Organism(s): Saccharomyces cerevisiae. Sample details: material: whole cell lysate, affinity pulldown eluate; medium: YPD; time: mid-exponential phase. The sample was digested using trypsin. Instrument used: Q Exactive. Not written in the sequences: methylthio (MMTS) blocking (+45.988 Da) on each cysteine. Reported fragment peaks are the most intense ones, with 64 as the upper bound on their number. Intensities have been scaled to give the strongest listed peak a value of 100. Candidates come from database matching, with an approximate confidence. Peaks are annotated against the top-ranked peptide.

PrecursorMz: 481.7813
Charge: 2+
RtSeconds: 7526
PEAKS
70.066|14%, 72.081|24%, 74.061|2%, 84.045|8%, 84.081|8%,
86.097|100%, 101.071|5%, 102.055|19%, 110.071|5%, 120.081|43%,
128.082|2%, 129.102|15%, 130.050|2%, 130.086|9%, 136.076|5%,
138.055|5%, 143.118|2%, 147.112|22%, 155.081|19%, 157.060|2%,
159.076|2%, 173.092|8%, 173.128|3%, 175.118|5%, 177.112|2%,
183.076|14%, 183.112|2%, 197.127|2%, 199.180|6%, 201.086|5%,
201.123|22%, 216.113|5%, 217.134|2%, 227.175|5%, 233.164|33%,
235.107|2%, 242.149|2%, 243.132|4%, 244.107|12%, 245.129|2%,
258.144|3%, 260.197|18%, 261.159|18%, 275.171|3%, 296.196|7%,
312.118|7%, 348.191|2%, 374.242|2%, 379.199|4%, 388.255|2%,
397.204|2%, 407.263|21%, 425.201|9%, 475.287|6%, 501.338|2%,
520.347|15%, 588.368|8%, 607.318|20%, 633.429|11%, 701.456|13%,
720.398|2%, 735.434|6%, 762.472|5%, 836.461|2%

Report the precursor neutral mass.
Subtract 1.00728 from the m/z and multiply the result by 2: 961.548 Da.

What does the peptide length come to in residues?
8 residues long.

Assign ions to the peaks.
84.045 = imm(E-H2O), 84.081 = imm(K-NH3), 86.097 = imm(L/I), 102.055 = a1, 120.081 = imm(F), 129.102 = y1-H2O, 130.086 = y1-NH3, 147.112 = y1, 173.092 = a2, 183.076 = b2-H2O, 199.180 = int. LL-CO, 201.086 = b2, 227.175 = int. LL, 233.164 = int. LF-CO, 243.132 = int. EL, 260.197 = y2, 261.159 = int. LF, 312.118 = b3-H2O, 374.242 = int. LLF, 407.263 = y3, 425.201 = b4-H2O, 520.347 = y4, 633.429 = y5, 762.472 = y6

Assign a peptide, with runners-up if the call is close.
EAELLFLK (confidence 0.99)

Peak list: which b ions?
b2.

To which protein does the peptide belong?
Pre-mRNA-splicing factor SAD1 (SAD1, P43589), residues 430 to 437.